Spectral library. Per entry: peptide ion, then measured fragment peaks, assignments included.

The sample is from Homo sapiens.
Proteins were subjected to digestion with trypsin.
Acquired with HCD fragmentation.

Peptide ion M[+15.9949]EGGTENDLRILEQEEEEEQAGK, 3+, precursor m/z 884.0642
1187.554/100% [y21++] 277.085/54% [b2] 900.950/50% [y15++] 249.091/49% [a2] 275.172/35% [y3] 204.134/33% [y2]
1179.052/30% [y21-NH3++] 1159.048/29% [y20++] 1080.003/27% [y18++] 1048.450/25% [y9] 185.093/24% 259.072/24% [b2-H2O]
1305.544/24% [y11] 919.396/23% [y8] 129.102/22% [y1-H2O] 1179.525/22% [b20-H2O++] 958.459/20% [y16++] 878.388/20% [prec-NH3+++]
1257.049/18% 403.228/17% [y4] 147.113/17% [y1] 102.055/17% [Imm-E] 334.106/16% [b3] 1015.973/16%
862.729/16% [prec-CH4SO+++] 1178.531/16% [y21-H2O++] 1130.526/15% [y19++] 866.377/15% 1252.574/15% [y22++ iso1] 790.360/14% [y7]
800.376/14% 857.396/14% [b15-H2O++] 872.727/13% 532.273/13% [y5] 844.904/13% [y14++ iso1] 849.058/13%
661.312/13% [y6] 879.053/13% 241.082/13% 838.378/13% 863.391/8% 824.396/8%
195.076/8% 258.108/8% [int. EQ] 185.055/8% 1252.072/8% [y22++] 167.081/8% 1015.496/7% [y17++]
560.240/7% [b10++] 844.401/7% [y14++] 799.704/7% 1176.491/7% [y10] 369.141/7% 873.050/7%
872.059/7% 843.389/7% 1253.547/7% 878.062/6% [prec-H2O+++] 130.086/6% [y1-NH3] 386.203/6% [y4-NH3]
101.071/6% [Imm-Q] 836.720/6% 213.086/6% [b2-CH4SO] 327.130/6% [b4-CH4SO]
Confidence in the match: 99%

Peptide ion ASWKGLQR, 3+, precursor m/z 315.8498
473.290/100% [y4] 601.386/64% [y5] 129.104/34% 246.127/31% [int. SW-CO] 159.094/23% [Imm-W] 175.121/15% [y1]
132.083/15% 131.083/14% [a2] 170.062/13% 298.159/11% 136.078/11% 274.122/10% [int. SW]
187.089/10% 255.994/9% 303.182/9% [y2] 270.164/9% 130.067/8% 159.079/7% [b2]
115.052/6% 416.266/6% [y3] 286.155/6% [y2-NH3] 301.197/5% [y5++] 437.754/5% [y7++] 584.358/5% [y5-NH3]
213.996/4% 113.073/4% 441.228/4% 158.062/4% 456.264/4% [y4-NH3] 669.342/4%
613.388/4% 198.151/3% 554.312/3% 242.002/3% 371.727/3% 394.739/2%
292.683/2% [y5-NH3++] 183.094/2% 299.167/2% 232.006/2% 119.051/2% 394.237/2% [y6++]
245.073/2% 116.073/2% 201.126/2% 211.090/2% 256.111/1% [int. SW-H2O] 229.121/1%
Confidence in the match: 99%